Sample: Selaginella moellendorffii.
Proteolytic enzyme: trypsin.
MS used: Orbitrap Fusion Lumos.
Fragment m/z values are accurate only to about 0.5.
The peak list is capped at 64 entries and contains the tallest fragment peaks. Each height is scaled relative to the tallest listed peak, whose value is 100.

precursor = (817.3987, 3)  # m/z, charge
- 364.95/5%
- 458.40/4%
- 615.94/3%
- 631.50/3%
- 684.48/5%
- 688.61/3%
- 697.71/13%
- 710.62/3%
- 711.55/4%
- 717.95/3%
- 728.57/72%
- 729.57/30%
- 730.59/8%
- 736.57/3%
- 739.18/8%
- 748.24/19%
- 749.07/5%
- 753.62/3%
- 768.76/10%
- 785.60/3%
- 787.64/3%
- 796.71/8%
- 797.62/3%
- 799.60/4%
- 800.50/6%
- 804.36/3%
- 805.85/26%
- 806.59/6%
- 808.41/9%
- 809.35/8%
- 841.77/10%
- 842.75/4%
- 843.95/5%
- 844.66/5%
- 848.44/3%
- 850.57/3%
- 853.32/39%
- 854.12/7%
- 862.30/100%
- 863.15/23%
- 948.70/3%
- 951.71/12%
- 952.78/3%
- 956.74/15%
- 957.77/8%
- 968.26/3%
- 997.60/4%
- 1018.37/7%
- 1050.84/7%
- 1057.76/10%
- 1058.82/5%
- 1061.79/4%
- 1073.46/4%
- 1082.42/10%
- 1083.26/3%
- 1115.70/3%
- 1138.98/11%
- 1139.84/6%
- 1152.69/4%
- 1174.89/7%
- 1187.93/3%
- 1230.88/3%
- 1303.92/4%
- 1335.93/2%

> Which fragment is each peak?
615.94 is b12^2+, 631.50 is y5, 697.71 is b13^2+, 711.55 is y6-NH3, 728.57 is y6, 729.57 is y6 iso1, 748.24 is b14^2+, 768.76 is y13^2+, 805.85 is b15^2+, 841.77 is y7, 842.75 is y7 iso1, 853.32 is b16-H2O^2+, 862.30 is b16^2+, 948.70 is y17^2+, 956.74 is y8, 957.77 is y8 iso1, 1018.37 is b19^2+, 1057.76 is y9, 1058.82 is y9 iso1, 1082.42 is b20^2+, 1115.70 is b11, 1138.98 is b21^2+ or y21-H2O^2+, 1230.88 is b12, 1335.93 is y11

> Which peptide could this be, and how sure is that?
RAETPGDSTSLDYTDLPNTQIR
Match probability: 99%

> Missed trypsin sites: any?
The number of missed sites is 1: after R1.

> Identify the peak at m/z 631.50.
The peak at m/z 631.50 is y5: the last 5 residues (NTQIR), charge 1+.